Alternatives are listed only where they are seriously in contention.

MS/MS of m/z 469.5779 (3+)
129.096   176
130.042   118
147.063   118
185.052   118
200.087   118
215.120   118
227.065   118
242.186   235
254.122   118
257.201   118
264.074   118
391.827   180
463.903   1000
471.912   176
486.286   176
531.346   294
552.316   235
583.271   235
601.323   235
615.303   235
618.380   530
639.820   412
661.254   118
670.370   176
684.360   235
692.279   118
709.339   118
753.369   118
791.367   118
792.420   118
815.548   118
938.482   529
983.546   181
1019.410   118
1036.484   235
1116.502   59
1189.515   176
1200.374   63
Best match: KLEDEC[Propionamide]TELKK
Estimated confidence: 99%
Mods: propionamide on C6
Molecular formula: C59H103N15O22S
Calculated mass: 1405.7123 Da
Error: -0.3 ppm
Order not fixed by the main ion series: D4-E5, T7-K11
Interpreted peaks: b2 242.19 | precursor-NH3 3+ 463.90 | y9 2+ 583.27 | b5 615.30 | y5 618.38 | y10 2+ 639.82 | y6 792.42 | y8 1036.48

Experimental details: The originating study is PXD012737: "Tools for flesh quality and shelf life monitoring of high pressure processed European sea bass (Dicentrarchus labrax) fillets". The sample was sourced from Dicentrarchus labrax. Sample conditions: run type: pooled QC. Digestion was done with trypsin. Analysis was carried out on TripleTOF 5600.